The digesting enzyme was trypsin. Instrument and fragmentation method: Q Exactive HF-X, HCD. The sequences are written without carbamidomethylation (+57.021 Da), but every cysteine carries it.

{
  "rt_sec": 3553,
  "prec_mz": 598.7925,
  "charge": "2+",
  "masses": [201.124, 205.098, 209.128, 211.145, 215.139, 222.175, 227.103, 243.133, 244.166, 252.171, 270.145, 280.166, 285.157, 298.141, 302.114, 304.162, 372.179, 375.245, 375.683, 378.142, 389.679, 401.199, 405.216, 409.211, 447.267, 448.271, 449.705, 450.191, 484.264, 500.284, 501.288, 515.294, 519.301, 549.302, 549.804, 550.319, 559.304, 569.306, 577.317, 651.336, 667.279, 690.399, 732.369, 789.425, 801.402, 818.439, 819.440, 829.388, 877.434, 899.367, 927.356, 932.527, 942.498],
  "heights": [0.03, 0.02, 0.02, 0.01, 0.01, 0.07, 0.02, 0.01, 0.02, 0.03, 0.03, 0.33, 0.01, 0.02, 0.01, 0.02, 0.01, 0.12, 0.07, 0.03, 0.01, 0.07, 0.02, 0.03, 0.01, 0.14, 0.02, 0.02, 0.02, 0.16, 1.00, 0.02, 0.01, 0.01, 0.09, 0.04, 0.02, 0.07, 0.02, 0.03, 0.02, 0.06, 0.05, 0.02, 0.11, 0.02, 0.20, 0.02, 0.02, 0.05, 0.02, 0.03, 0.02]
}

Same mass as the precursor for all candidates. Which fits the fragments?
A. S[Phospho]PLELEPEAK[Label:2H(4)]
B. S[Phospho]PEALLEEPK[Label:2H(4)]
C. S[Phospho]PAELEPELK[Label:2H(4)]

A fits best. Count the b and y ions that match: 8 for A, 2 for B and 2 for C.

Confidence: confident, 99%
Peak labels: 222.175 -> y(2) | 280.166 -> b(3)-H3PO4 | 298.141 -> internal PEA | 372.179 -> internal ELE | 378.142 -> b(3) | 409.211 -> b(4)-H3PO4 | 448.271 -> y(4) | 515.294 -> y(9) 2+ | 549.804 -> precursor-H3PO4 2+ | 559.304 -> y(5)-H2O | 577.317 -> y(5) | 651.336 -> b(6)-H3PO4 | 690.399 -> y(6) | 819.440 -> y(7) | 877.434 -> b(8)-H3PO4 | 932.527 -> y(8)